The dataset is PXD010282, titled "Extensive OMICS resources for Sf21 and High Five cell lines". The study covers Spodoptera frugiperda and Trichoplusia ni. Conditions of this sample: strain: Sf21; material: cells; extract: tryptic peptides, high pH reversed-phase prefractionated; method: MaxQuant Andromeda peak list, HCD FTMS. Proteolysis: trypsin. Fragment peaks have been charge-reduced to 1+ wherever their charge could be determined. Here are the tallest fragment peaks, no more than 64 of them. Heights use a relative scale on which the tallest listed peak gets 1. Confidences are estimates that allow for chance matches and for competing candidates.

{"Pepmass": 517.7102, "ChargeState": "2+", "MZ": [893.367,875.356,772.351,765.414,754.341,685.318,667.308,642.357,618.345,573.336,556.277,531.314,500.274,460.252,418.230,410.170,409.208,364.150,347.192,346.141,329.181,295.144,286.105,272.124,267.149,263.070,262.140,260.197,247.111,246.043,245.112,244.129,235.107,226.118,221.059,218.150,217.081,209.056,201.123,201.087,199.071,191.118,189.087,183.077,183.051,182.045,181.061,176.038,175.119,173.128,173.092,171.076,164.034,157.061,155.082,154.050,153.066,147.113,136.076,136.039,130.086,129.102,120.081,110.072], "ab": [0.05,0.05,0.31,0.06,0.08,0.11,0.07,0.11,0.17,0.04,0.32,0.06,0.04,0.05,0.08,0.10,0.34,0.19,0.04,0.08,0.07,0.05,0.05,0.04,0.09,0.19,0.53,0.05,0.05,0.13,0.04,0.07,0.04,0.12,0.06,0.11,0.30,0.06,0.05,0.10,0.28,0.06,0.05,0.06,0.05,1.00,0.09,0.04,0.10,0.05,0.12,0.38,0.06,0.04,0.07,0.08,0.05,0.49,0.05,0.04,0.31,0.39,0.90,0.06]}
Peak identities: 147.113 (y1), 262.140 (y2), 409.208 (y3), 556.277 (y4), 685.318 (y5), 772.351 (y6), 263.070 (b2), 129.102 (y1-H2O), 130.086 (y1-NH3), 244.129 (y2-H2O), 245.112 (y2-NH3), 667.308 (y5-H2O), 754.341 (y6-H2O), 199.071 (b2-CH4SO), 286.105 (b3-CH4SO), 189.087 (int SE-CO), 217.081 (int SE), 267.149 (int FF-CO), 295.144 (int FF), 346.141 (int SEF-H2O), 364.150 (int SEF), 410.170 (int FFD), 120.081 (Imm-F)
First choice: DM(+15.99)SEFFDK (0.99)
PTMs: oxidation on M2
Monoisotopic mass: 1033.4063 Da
Error: -0.4 ppm
Intensity explained: 57%
Cleavages seen: 6 of 7
Measured neutral mass: 1033.406 Da
Order not shown by the fragments: D1-M2